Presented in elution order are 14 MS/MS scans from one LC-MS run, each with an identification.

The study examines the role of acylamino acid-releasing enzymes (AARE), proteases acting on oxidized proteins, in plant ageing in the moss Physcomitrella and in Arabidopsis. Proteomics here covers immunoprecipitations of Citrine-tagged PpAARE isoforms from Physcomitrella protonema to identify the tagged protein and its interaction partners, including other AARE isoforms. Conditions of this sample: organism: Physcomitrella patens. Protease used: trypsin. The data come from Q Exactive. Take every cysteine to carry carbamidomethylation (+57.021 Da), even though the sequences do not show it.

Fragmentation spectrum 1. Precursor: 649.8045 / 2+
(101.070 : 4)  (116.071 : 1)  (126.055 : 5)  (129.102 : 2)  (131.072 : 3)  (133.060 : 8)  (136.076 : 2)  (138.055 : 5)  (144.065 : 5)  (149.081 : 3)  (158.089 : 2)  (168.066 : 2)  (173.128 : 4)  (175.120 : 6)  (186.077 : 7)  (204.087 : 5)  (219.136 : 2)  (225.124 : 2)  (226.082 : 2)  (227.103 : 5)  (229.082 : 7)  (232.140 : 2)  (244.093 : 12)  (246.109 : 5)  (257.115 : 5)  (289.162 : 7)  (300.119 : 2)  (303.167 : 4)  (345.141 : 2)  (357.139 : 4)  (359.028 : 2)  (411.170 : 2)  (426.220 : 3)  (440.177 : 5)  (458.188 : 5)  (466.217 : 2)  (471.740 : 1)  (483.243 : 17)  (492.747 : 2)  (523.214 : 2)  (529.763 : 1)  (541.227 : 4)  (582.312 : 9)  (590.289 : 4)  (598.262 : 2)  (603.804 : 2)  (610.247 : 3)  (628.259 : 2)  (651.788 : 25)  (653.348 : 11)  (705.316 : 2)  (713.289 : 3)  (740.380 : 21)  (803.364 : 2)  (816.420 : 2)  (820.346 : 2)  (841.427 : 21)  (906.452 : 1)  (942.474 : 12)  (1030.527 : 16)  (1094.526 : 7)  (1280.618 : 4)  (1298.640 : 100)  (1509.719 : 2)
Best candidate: (ac)-ADQTTSAVGHGGR
Match confidence: 90%
Elemental formula: C51H83N19O21
Fragment annotation:
175.120 y1
232.140 y2
289.162 y3
426.220 y4
483.243 y5
582.312 y6
653.348 y7
740.380 y8
841.427 y9
942.474 y10
471.740 y10++
229.082 b2
357.139 b3
458.188 b4
466.217 y5-NH3
440.177 b4-H2O
541.227 b5-H2O
628.259 b6-H2O
345.141 int. DQT
101.070 Q immonium

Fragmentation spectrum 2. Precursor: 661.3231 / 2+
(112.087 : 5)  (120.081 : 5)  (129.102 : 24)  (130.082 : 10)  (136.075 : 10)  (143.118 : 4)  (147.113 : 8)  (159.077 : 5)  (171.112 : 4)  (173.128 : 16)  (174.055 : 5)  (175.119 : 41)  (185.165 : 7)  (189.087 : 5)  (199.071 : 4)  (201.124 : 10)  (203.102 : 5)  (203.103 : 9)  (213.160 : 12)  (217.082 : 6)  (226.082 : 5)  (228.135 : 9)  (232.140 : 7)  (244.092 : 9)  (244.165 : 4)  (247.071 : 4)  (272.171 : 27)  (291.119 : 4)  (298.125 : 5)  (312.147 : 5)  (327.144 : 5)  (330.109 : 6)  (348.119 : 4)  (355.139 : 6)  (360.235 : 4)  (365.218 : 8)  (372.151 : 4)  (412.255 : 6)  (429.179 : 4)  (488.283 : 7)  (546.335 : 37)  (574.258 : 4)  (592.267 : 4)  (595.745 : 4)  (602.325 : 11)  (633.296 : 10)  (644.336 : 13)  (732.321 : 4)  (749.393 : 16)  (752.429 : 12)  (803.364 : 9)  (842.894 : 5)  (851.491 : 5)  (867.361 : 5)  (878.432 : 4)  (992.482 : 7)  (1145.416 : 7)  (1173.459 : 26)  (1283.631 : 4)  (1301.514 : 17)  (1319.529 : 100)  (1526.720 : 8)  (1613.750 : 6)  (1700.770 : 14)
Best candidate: LSENEFNGNAVK
Match confidence: 90%
Elemental formula: C56H88N16O21
Fragment annotation:
147.113 y1
488.283 y5
602.325 y6
749.393 y7
878.432 y8
992.482 y9
201.124 b2
129.102 y1-H2O
173.128 a2
120.081 F immonium

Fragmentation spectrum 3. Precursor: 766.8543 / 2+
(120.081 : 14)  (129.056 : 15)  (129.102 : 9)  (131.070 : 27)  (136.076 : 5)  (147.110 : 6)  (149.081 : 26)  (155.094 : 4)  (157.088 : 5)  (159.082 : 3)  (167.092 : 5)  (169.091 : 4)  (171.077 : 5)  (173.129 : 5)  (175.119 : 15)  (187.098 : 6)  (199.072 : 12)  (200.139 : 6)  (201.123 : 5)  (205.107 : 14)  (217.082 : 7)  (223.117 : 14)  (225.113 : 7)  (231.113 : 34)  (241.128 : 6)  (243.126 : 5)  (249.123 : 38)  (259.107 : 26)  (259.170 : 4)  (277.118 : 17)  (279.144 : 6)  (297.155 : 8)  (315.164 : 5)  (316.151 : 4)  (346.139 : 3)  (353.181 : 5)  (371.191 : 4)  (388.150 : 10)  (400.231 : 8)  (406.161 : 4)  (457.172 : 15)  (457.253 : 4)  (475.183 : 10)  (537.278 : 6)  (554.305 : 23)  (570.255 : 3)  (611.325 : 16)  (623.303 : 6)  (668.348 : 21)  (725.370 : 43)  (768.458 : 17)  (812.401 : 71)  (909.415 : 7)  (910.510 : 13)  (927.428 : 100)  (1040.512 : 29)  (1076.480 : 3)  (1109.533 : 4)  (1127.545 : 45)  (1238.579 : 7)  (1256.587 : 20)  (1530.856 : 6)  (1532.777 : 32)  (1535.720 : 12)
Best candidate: EFESLDSGGGPGPQR
Match confidence: 99%
Elemental formula: C64H97N19O25
Fragment annotation:
175.119 y1
400.231 y3
457.253 y4
554.305 y5
611.325 y6
668.348 y7
725.370 y8
812.401 y9
927.428 y10
1040.512 y11
1127.545 y12
1256.587 y13
277.118 b2
406.161 b3
537.278 y5-NH3
909.415 y10-H2O
1109.533 y12-H2O
1238.579 y13-H2O
259.107 b2-H2O
388.150 b3-H2O
475.183 b4-H2O
249.123 a2
173.129 int. SL-CO
199.072 int. ES-H2O
201.123 int. SL
217.082 int. ES
316.151 int. SLD
120.081 F immonium

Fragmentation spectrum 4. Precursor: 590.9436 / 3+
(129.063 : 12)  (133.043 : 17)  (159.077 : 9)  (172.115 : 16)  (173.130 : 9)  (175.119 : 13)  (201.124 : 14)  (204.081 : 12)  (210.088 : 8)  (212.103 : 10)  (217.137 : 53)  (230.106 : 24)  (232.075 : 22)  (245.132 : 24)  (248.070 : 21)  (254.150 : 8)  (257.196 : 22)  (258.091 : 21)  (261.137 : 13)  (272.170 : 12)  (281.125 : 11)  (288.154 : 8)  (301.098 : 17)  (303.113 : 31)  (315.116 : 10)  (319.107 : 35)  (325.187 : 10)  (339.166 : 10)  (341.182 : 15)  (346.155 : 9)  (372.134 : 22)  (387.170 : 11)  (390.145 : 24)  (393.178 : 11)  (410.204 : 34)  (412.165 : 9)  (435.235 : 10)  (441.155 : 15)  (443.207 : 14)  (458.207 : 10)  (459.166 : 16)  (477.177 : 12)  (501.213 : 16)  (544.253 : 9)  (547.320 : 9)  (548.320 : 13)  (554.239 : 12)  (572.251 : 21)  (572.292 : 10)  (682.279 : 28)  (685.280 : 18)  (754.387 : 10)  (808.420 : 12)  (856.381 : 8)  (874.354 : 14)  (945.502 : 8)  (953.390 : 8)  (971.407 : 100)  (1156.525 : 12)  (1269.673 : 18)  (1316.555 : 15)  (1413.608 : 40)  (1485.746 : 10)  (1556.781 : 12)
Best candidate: MLLPCGKPPDRDQED
Match confidence: 90%
Elemental formula: C73H119N21O26S2
Fragment annotation:
874.354 y7
971.407 y8
1156.525 y10
1316.555 y11
1413.608 y12
245.132 b2
953.390 y8-H2O
217.137 a2
346.155 int. CGK
443.207 int. PCGK
133.043 C(cam) immonium

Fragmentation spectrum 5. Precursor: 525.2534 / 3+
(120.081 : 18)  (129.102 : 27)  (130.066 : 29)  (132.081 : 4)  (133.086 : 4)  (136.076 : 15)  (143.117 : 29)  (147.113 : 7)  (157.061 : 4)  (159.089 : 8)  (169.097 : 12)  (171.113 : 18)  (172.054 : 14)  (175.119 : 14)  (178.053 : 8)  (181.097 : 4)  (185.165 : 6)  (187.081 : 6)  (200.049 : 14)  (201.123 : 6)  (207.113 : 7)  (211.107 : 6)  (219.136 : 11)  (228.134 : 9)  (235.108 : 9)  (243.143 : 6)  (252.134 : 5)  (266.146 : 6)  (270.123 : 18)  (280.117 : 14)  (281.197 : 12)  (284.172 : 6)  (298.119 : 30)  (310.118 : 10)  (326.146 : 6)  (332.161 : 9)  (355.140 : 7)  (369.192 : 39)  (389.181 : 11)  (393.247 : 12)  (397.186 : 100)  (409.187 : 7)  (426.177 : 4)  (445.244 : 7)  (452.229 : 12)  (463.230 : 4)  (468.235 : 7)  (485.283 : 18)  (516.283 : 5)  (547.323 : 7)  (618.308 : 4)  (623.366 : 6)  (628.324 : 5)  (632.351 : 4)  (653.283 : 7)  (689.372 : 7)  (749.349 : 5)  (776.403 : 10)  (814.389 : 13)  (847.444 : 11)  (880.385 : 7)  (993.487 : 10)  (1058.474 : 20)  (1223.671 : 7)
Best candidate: APAYLPM(ox)GEACIHK
Match confidence: 90%
Elemental formula: C69H108N18O20S2
Fragment annotation:
147.113 y1
284.172 y2
628.324 y5
814.389 y7
1058.474 y9
169.097 b2
516.283 b5
129.102 y1-H2O
136.076 Y immonium

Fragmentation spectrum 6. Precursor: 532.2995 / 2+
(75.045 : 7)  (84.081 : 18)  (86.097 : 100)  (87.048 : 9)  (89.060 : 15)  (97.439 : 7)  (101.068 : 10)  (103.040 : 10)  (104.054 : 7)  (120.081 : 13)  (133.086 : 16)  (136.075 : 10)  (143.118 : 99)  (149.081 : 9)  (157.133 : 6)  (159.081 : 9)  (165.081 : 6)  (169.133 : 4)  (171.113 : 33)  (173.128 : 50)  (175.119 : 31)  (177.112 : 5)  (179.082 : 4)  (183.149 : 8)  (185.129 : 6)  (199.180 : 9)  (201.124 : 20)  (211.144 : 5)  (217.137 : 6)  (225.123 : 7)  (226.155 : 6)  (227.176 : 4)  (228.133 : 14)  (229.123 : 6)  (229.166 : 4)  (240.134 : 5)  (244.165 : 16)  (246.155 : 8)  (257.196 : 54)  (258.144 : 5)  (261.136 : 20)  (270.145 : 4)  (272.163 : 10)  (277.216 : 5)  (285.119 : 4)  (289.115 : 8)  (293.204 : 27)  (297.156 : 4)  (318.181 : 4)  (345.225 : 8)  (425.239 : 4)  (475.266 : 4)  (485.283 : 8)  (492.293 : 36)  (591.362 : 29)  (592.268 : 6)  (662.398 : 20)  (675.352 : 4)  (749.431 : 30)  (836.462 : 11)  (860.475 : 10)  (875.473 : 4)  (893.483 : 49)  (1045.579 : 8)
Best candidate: GLGSSAVFVAR
Match confidence: 99%
Elemental formula: C47H78N14O14
Fragment annotation:
175.119 y1
246.155 y2
345.225 y3
492.293 y4
591.362 y5
662.398 y6
749.431 y7
836.462 y8
893.483 y9
171.113 b2
228.133 b3
475.266 y4-NH3
875.473 y9-H2O
297.156 b4-H2O
143.118 a2
240.134 int. LGS-H2O
258.144 int. LGS
318.181 int. AVF
86.097 L/I immonium
120.081 F immonium

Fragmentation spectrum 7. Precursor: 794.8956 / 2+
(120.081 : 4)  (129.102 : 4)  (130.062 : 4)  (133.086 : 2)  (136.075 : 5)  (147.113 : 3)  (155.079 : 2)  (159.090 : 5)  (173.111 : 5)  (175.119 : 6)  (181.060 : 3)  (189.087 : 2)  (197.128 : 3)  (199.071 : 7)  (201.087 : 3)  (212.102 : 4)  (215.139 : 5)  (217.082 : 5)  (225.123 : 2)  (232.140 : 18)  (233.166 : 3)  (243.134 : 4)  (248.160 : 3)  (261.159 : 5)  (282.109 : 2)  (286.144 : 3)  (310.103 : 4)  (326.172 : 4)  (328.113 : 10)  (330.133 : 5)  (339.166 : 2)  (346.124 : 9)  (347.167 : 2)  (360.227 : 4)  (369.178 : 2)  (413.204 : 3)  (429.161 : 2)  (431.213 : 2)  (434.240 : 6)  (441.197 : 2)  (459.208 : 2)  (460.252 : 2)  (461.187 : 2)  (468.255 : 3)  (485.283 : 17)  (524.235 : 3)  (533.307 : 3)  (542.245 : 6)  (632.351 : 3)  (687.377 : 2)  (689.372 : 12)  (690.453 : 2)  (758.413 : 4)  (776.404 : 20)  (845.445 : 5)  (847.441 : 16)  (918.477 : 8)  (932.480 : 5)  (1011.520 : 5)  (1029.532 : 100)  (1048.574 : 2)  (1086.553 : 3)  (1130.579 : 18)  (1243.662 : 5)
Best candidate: ESELTPSSANILDGR
Match confidence: 99%
Elemental formula: C65H109N19O27
Fragment annotation:
175.119 y1
232.140 y2
347.167 y3
460.252 y4
687.377 y6
758.413 y7
845.445 y8
932.480 y9
1029.532 y10
1130.579 y11
1243.662 y12
217.082 b2
346.124 b3
459.208 b4
1011.520 y10-H2O
199.071 b2-H2O
328.113 b3-H2O
441.197 b4-H2O
542.245 b5-H2O
189.087 a2
431.213 a4
197.128 int. LT-H2O
215.139 int. LT
225.123 int. EL-H2O
243.134 int. EL

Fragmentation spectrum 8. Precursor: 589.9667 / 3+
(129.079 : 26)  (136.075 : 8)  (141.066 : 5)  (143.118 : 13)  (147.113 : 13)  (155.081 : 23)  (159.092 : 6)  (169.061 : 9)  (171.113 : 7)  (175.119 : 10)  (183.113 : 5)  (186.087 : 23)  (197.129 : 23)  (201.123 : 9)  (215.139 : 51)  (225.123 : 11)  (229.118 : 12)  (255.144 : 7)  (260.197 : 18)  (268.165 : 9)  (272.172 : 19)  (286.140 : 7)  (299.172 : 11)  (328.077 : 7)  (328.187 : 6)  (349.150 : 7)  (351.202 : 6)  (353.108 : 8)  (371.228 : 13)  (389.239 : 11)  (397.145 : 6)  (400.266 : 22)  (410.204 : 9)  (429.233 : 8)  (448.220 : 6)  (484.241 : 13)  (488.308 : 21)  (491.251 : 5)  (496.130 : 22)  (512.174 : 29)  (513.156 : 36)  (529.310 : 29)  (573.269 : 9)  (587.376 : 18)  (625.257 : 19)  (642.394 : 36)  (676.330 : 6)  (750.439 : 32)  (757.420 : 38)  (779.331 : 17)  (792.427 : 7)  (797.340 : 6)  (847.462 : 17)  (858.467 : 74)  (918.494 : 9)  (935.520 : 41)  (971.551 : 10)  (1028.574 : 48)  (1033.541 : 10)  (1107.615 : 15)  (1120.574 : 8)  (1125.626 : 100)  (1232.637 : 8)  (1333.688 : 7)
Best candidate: QGDNDLPGLTDIEKPR
Match confidence: 99%
Elemental formula: C74H122N22O28
Fragment annotation:
175.119 y1
272.172 y2
400.266 y3
529.310 y4
642.394 y5
757.420 y6
858.467 y7
971.551 y8
1028.574 y9
1125.626 y10
186.087 b2
797.340 b8
255.144 y2-NH3
1107.615 y10-H2O
169.061 b2-NH3
397.145 b4-H2O
512.174 b5-H2O
513.156 b5-NH3
625.257 b6-H2O
779.331 b8-H2O
143.118 int. GL-CO
155.081 int. PG
171.113 int. GL
197.129 int. LT-H2O
201.123 int. DL-CO
215.139 int. LT
229.118 int. DL
268.165 int. LPG
371.228 int. IEK
484.241 int. PGLTD
Further peaks fit a co-eluting peptide: EIGQYVVEIK [z=2] - y1 147.113, y2 260.197, y3 389.239, y4 488.308, y5 587.376, y6 750.439, y8 935.520

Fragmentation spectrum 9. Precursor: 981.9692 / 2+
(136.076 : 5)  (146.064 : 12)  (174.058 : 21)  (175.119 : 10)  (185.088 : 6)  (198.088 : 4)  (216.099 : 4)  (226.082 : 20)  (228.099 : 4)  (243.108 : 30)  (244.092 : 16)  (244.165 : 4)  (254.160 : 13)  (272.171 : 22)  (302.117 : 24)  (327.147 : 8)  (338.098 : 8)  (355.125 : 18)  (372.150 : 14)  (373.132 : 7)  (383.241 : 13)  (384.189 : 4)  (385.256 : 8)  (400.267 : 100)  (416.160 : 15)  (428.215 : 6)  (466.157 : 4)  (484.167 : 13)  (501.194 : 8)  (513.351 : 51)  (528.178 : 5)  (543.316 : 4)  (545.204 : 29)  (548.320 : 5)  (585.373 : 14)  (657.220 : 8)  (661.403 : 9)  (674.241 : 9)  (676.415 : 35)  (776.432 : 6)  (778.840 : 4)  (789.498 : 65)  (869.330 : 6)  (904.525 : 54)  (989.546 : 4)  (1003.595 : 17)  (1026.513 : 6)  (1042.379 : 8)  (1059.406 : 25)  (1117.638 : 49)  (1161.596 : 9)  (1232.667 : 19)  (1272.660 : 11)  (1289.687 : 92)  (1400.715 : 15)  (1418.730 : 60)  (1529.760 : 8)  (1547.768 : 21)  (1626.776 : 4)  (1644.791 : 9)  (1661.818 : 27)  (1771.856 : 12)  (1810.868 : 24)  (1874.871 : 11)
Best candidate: (ac)-MQNEEGDNVDLYIPRK
Match confidence: 99%
Elemental formula: C83H131N23O30S
Fragment annotation:
400.267 y3
513.351 y4
676.415 y5
789.498 y6
904.525 y7
1003.595 y8
1117.638 y9
1232.667 y10
1289.687 y11
1418.730 y12
1547.768 y13
1661.818 y14
174.058 b1
302.117 b2
416.160 b3
545.204 b4
674.241 b5
1059.406 b9
383.241 y3-NH3
1272.660 y11-NH3
1400.715 y12-H2O
1529.760 y13-H2O
1644.791 y14-NH3
1771.856 y15-H2O
528.178 b4-NH3
657.220 b5-NH3
1042.379 b9-NH3
146.064 a1
216.099 int. NE-CO
226.082 int. NE-H2O
243.108 int. QN
244.092 int. NE
254.160 int. PR
372.150 int. QNE
501.194 int. QNEE
136.076 Y immonium

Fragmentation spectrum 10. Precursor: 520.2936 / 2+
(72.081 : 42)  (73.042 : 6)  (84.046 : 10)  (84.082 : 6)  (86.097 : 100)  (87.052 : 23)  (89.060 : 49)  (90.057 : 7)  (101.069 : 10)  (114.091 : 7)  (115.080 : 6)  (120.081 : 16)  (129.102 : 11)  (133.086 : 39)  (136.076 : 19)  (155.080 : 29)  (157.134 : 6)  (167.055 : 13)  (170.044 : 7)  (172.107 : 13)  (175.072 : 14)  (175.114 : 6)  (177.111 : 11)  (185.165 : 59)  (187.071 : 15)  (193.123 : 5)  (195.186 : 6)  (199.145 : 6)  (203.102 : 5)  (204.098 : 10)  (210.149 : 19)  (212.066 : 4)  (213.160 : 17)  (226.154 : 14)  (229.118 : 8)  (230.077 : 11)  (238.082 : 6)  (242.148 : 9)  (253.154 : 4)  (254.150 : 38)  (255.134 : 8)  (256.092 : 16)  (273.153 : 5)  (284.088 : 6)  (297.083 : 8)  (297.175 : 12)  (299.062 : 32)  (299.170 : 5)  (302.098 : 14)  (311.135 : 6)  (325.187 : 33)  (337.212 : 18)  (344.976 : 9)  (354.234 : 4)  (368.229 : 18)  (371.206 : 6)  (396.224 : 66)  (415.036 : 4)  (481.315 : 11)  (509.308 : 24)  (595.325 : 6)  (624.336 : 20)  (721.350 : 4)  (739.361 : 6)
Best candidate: VLPGVAALDNA
Match confidence: 90%
Elemental formula: C46H78N12O15
Fragment annotation:
90.057 y1
204.098 y2
213.160 b2
187.071 y2-NH3
302.098 y3-NH3
185.165 a2
242.148 int. VAA
254.150 int. PGV
299.170 int. GVAA
325.187 int. PGVA
396.224 int. PGVAA
509.308 int. PGVAAL
72.081 V immonium
86.097 L/I immonium

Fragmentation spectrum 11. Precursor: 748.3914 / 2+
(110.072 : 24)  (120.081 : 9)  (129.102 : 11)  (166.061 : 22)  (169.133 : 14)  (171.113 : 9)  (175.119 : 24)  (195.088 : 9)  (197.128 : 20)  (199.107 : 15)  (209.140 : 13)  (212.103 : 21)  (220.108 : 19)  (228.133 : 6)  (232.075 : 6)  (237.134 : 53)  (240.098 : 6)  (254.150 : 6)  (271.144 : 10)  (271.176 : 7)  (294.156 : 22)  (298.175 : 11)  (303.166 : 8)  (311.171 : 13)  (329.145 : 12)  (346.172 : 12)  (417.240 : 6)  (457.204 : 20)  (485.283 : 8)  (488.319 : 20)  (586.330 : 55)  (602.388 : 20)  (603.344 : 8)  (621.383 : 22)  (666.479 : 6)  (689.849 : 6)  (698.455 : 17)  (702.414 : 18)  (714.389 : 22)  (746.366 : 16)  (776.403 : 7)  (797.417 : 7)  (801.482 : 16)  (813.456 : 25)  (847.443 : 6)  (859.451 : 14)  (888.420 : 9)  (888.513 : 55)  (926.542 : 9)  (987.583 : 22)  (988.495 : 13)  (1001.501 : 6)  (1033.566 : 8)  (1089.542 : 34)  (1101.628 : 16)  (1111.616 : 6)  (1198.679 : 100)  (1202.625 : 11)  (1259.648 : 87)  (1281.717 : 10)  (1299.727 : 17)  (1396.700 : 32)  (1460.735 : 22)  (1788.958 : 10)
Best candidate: VHGLTEIAEELER
Match confidence: 99%
Elemental formula: C64H106N18O23
Fragment annotation:
175.119 y1
746.366 y6
859.451 y7
988.495 y8
1089.542 y9
1202.625 y10
1259.648 y11
1396.700 y12
237.134 b2
294.156 b3
689.849 y12-H2O++
209.140 a2
110.072 H immonium

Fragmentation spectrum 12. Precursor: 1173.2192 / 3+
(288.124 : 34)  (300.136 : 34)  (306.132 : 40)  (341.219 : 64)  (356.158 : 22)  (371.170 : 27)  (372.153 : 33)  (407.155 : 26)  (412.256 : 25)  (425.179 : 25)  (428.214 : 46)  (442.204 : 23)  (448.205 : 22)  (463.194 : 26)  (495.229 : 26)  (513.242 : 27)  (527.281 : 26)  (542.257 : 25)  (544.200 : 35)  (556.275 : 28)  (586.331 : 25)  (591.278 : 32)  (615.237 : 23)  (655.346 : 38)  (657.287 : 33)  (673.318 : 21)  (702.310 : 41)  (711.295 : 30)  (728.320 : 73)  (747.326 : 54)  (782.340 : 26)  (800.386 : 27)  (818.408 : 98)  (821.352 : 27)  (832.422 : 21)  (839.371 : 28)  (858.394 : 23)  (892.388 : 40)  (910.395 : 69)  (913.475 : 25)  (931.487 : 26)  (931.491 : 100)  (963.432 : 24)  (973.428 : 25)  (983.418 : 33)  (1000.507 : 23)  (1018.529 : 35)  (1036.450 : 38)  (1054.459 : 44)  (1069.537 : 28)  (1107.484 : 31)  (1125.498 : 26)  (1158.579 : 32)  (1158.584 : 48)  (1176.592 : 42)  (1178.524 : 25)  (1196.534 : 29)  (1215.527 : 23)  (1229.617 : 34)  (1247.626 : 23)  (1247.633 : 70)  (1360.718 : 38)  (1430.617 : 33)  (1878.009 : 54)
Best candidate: VQLADQYLSSAALGDANADAISQGTFYGGGQAAASE
Match confidence: 90%
Elemental formula: C150H229N41O57
Fragment annotation:
306.132 y3
448.205 y5
747.326 y9
910.395 y10
1215.527 y13
1430.617 y15
341.219 b3
412.256 b4
527.281 b5
655.346 b6
818.408 b7
931.487 b8
1018.529 b9
1176.592 b11
1247.626 b12
1360.718 b13
288.124 y3-H2O
892.388 y10-H2O
800.386 b7-H2O
913.475 b8-H2O
1000.507 b9-H2O
1158.579 b11-H2O
1229.617 b12-H2O
372.153 int. DANA
407.155 int. DQY
428.214 int. QLAD

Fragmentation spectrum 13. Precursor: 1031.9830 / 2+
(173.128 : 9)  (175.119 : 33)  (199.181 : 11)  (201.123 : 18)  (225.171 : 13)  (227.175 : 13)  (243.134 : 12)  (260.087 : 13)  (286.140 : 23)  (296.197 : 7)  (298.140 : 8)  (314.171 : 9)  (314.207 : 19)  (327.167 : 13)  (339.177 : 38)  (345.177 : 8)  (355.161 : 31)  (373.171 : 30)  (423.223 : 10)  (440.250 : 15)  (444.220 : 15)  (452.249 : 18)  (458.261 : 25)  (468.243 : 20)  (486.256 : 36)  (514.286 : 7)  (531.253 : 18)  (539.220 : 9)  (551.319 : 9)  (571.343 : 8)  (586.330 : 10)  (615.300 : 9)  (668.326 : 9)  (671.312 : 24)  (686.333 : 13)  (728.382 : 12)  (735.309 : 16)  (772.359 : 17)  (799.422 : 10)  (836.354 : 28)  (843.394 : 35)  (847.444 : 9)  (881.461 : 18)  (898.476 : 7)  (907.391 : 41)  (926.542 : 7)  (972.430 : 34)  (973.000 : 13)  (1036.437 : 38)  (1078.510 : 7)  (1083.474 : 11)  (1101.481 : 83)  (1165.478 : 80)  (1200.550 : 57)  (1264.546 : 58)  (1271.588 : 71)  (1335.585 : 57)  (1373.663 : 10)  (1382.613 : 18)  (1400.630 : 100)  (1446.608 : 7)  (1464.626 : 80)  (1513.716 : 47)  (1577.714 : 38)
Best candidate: LGDSLIEAVEEATGM(ox)SGPDR
Match confidence: 99%
Elemental formula: C84H139N23O35S
Fragment annotation:
175.119 y1
444.220 y4
531.253 y5
735.309 y7
836.354 y8
907.391 y9
1036.437 y10
1165.478 y11
1264.546 y12
1335.585 y13
1464.626 y14
1577.714 y15
286.140 b3
373.171 b4
486.256 b5
728.382 b7
799.422 b8
671.312 y7-CH4SO
772.359 y8-CH4SO
843.394 y9-CH4SO
1101.481 y11-CH4SO
1200.550 y12-CH4SO
1271.588 y13-CH4SO
1400.630 y14-CH4SO
1446.608 y14-H2O
1513.716 y15-CH4SO
355.161 b4-H2O
468.243 b5-H2O
345.177 a4
458.261 a5
173.128 int. SL-CO
199.181 int. LI-CO
201.123 int. SL
227.175 int. LI
243.134 int. IE
260.087 int. GDS
296.197 int. SLI-H2O
314.171 int. IEA
314.207 int. SLI

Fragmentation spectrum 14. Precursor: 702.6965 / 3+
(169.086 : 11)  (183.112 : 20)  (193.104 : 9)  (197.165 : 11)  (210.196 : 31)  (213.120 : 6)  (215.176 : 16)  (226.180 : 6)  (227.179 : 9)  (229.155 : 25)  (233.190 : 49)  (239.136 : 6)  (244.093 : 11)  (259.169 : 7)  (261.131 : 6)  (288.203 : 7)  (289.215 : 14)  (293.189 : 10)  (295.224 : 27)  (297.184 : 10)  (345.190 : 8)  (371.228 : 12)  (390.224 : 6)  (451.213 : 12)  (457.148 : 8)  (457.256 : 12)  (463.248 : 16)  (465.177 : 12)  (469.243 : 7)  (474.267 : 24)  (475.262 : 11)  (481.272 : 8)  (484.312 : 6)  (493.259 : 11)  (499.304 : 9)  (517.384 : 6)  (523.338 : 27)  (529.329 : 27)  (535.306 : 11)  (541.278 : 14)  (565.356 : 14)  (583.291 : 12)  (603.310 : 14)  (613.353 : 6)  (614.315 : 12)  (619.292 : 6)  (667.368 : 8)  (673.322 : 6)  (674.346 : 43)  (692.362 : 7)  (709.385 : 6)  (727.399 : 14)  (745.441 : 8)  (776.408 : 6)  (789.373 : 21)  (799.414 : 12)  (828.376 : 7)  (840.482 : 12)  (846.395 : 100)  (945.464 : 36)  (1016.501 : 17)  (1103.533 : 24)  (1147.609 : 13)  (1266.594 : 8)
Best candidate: DQSGLLLLYSAVGDAEGLER
Match confidence: 99%
Elemental formula: C91H148N24O33
Fragment annotation:
474.267 y4
603.310 y5
674.346 y6
789.373 y7
846.395 y8
945.464 y9
1016.501 y10
1103.533 y11
1266.594 y12
244.093 b2
614.315 b6
727.399 b7
840.482 b8
709.385 b7-H2O
371.228 int. SGLL